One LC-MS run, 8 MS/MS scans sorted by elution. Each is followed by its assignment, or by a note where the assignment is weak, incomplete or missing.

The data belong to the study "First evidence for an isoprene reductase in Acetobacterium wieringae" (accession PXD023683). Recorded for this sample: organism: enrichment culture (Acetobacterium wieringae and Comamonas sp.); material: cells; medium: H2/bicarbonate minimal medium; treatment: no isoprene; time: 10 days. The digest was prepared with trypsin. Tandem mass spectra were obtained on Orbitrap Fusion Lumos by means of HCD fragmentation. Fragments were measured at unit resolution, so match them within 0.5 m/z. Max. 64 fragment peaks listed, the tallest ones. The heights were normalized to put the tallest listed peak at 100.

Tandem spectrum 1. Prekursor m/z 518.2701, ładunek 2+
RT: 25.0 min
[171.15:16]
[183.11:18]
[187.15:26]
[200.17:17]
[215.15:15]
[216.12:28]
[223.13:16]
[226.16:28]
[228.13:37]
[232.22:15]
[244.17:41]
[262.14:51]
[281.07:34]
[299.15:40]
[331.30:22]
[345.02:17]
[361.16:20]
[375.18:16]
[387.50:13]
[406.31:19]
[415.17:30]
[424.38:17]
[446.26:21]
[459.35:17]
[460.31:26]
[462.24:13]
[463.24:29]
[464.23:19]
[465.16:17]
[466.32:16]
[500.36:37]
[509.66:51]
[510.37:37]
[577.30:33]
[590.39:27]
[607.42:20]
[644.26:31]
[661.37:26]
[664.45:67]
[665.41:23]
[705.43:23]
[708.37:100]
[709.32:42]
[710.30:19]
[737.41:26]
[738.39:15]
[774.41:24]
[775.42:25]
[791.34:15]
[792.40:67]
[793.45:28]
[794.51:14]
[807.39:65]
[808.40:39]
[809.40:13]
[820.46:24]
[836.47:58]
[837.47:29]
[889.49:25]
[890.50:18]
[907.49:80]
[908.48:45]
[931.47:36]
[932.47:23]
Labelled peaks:
183.11  b2-NH3
200.17  b2
262.14  y2
331.30  b3
375.18  y3
446.26  y4
459.35  b4
509.66  prec-H2O 2+
577.30  y5
590.39  b5
661.37  b6
705.43  y6
774.41  b7
836.47  y7
837.47  y7 M+1
889.49  b8
890.50  b8 M+1
907.49  y8
908.48  y8 M+1
Match: KAMQMAIDK
Chance of being right: 99%

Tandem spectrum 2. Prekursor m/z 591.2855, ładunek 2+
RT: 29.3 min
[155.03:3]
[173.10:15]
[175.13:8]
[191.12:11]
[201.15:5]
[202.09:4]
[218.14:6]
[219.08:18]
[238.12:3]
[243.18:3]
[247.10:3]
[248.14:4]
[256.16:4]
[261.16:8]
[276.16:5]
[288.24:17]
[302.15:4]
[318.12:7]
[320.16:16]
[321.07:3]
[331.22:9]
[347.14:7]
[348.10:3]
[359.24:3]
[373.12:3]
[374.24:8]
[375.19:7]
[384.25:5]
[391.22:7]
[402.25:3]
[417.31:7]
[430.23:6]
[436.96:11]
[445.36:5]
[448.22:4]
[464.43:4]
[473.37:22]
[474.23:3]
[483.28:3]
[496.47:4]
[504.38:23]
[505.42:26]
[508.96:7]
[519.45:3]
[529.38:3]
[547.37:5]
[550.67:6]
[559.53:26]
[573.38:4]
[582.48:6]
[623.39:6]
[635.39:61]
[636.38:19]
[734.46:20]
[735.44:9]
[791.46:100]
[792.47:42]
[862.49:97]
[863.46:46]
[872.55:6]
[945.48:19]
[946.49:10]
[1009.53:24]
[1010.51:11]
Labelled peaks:
155.03  b2-H2O
173.10  b2
175.13  y1
288.24  y2
302.15  b3-H2O
320.16  b3
373.12  b4-H2O
391.22  b4
417.31  y3
430.23  b5-H2O
448.22  b5
504.38  y4
505.42  y9 2+
529.38  b6-H2O
547.37  b6
635.39  y5
636.38  y5 M+1
734.46  y6
735.44  y6 M+1
791.46  y7
792.47  y7 M+1
862.49  y8
863.46  y8 M+1
1009.53  y9
1010.51  y9 M+1
Match: TAM(ox)AGVMSEIR
Chance of being right: 99%

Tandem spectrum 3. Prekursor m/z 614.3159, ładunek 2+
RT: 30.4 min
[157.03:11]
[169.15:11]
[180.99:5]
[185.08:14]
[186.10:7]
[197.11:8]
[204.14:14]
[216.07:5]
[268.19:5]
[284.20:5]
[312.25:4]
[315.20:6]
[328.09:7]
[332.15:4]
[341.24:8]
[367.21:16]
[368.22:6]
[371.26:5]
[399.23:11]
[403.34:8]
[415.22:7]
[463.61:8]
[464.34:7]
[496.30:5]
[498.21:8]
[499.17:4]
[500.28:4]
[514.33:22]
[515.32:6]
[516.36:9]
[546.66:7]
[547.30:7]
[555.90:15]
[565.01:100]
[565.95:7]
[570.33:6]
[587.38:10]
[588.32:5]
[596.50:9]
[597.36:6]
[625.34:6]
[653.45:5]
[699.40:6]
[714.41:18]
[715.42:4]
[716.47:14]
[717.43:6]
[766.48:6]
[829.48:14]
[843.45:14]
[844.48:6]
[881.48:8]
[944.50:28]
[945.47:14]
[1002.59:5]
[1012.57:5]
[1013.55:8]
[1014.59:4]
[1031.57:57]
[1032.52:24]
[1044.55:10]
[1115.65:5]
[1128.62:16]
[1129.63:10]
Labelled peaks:
169.15  a2
197.11  b2
204.14  y2
284.20  b3
367.21  y3 or b4-H2O
514.33  y4 or b5
516.36  y9 2+
555.90  y10-H2O 2+
565.01  y10 2+
587.38  a6
714.41  y6 or b7
843.45  y7
844.48  y7 M+1
944.50  y8
945.47  y8 M+1
1013.55  y9-H2O
1031.57  y9
1032.52  y9 M+1
1128.62  y10
1129.63  y10 M+1
Match: VPSTETVFYGK
Chance of being right: 99%

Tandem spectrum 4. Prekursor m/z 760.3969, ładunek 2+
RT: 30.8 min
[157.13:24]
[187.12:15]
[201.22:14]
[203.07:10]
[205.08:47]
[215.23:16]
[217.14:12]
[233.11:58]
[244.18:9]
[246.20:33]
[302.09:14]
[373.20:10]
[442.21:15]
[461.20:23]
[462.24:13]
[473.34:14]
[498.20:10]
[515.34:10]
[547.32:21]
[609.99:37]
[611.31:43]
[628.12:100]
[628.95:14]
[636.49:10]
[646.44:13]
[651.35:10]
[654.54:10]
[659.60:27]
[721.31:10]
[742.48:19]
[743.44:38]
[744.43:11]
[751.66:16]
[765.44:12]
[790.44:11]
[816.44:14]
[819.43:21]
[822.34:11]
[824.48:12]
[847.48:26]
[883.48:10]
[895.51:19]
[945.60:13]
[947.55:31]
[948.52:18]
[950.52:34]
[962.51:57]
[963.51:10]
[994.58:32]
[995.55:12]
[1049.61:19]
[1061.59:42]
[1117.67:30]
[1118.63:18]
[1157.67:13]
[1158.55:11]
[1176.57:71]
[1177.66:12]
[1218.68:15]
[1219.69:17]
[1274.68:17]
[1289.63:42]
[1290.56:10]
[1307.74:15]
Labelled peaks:
203.07  b2
246.20  y2
302.09  b3
442.21  b5-H2O
609.99  y11 2+
659.60  y12 2+
751.66  prec-H2O 2+
816.44  b8
819.43  y7
945.60  b9
947.55  y8
948.52  y8 M+1
1117.67  y10
1118.63  y10 M+1
1218.68  y11
1274.68  b12
Match: SDVTGIKDELSEVK
Chance of being right: 99%

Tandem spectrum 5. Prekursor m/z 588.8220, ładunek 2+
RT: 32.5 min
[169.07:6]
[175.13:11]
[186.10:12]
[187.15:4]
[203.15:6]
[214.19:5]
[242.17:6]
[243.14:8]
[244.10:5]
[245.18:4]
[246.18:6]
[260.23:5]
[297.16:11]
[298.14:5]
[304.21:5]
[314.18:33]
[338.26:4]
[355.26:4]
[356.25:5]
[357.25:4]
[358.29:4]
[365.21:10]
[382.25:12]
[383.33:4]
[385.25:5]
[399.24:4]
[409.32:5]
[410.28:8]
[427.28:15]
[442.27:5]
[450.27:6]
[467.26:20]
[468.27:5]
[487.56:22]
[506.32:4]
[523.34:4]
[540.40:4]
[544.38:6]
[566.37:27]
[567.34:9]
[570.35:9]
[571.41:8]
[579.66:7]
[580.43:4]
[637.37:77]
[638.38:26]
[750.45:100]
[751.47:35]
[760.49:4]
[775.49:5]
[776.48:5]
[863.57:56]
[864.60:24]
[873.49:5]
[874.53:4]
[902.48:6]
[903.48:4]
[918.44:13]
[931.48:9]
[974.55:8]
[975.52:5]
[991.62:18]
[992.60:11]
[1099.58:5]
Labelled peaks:
169.07  b2-NH3
175.13  y1
186.10  b2
297.16  b3-NH3
304.21  y2
314.18  b3
399.24  a4
409.32  b4-H2O
410.28  b4-NH3
427.28  b4
450.27  y3-NH3
467.26  y3
468.27  y3 M+1
487.56  y8-H2O 2+
523.34  b5-NH3
540.40  b5
566.37  y4
567.34  y4 M+1
637.37  y5
638.38  y5 M+1
750.45  y6
751.47  y6 M+1
863.57  y7
864.60  y7 M+1
873.49  b8
991.62  y8
992.60  y8 M+1
Match: ANQLLAVYER
Chance of being right: 99%

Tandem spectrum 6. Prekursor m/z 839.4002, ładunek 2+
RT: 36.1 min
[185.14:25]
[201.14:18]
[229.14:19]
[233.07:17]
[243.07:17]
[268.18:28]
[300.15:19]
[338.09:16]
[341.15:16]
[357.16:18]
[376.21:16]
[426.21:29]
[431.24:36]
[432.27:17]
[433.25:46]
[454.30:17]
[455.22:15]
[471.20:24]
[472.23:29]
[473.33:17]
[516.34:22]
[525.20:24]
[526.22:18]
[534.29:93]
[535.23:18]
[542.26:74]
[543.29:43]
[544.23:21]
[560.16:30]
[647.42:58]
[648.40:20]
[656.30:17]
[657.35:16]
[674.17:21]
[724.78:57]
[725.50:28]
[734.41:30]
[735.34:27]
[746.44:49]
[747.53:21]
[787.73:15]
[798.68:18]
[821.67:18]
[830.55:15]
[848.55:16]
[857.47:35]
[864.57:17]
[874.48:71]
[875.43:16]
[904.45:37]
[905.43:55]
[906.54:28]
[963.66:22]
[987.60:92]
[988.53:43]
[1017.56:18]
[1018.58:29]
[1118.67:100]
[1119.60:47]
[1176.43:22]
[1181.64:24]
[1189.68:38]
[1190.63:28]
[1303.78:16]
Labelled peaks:
233.07  a2
243.07  b2-H2O
357.16  b3-H2O
376.21  y3
433.25  y4
471.20  b4-H2O
472.23  b4-NH3
534.29  y5
535.23  y5 M+1
542.26  b5-H2O
560.16  b5
647.42  y6
648.40  y6 M+1
674.17  b6-NH3
746.44  y7
747.53  y7 M+1
830.55  prec-H2O 2+
857.47  y8-NH3
874.48  y8
875.43  y8 M+1
987.60  y9
988.53  y9 M+1
1118.67  y10
1119.60  y10 M+1
1189.68  y11
1190.63  y11 M+1
1303.78  y12
Match: EMNNAMIQVITGNDK
Chance of being right: 99%

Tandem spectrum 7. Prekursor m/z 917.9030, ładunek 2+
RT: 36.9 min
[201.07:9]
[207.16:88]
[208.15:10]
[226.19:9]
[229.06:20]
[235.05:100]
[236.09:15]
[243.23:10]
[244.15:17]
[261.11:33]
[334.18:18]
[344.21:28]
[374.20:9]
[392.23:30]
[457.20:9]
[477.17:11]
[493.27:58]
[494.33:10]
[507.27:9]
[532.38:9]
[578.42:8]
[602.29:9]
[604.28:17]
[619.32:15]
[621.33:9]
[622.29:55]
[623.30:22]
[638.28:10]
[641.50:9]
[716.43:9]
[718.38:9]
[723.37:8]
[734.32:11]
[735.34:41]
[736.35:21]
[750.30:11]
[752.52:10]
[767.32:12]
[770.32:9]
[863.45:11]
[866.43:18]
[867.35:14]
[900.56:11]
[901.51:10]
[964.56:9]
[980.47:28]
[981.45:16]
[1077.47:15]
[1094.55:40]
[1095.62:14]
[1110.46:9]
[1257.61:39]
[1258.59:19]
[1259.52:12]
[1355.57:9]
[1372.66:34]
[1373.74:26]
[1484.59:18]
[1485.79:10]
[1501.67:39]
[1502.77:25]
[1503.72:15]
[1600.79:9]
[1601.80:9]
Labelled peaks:
207.16  a2
235.05  b2
243.23  y2-H2O
244.15  y2-NH3
261.11  y2
334.18  b3
374.20  y3-H2O
392.23  y3
493.27  y4
494.33  y4 M+1
604.28  y5-H2O
622.29  y5
623.30  y5 M+1
718.38  y6-NH3
723.37  b6-H2O
735.34  y6
736.35  y6 M+1
866.43  y7
980.47  y8
981.45  y8 M+1
1077.47  y9-NH3
1094.55  y9
1095.62  y9 M+1
1257.61  y10
1258.59  y10 M+1
1355.57  y11-NH3
1372.66  y11
1373.74  y11 M+1
1484.59  y12-NH3
1501.67  y12
1502.77  y12 M+1
1600.79  y13
1601.80  y13 M+1
Match: SFVEDYNNMIETMNK
Chance of being right: 99%

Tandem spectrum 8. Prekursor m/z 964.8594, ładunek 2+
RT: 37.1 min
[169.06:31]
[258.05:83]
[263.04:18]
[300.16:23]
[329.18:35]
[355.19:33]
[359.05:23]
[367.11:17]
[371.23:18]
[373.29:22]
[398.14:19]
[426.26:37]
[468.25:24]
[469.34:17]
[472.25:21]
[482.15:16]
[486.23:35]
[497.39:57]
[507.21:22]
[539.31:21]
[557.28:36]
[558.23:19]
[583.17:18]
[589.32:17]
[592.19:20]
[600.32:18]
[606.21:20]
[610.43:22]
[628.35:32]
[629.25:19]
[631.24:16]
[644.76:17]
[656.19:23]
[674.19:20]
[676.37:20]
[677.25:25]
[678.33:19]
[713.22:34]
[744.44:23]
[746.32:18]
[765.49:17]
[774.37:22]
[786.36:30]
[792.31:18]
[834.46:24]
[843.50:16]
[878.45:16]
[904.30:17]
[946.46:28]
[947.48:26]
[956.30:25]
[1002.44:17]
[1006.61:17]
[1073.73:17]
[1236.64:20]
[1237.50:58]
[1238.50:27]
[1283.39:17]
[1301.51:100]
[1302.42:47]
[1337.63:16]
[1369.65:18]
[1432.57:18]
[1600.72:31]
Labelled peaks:
169.06  b2-H2O
258.05  b3
329.18  b4
398.14  a5
426.26  b5
468.25  y5
497.39  b6
600.32  a7
610.43  b7-H2O
628.35  b7
656.19  y7
713.22  y8
1283.39  y14-H2O
1301.51  y14
1302.42  y14 M+1
1432.57  y15
1600.72  y17
Match: ADAAPAMPDMGGMGGMGGM(ox)GM
Chance of being right: 75%
Alternatives: ADAAPAMPDMGGMGGM(ox)GGMGM [15%]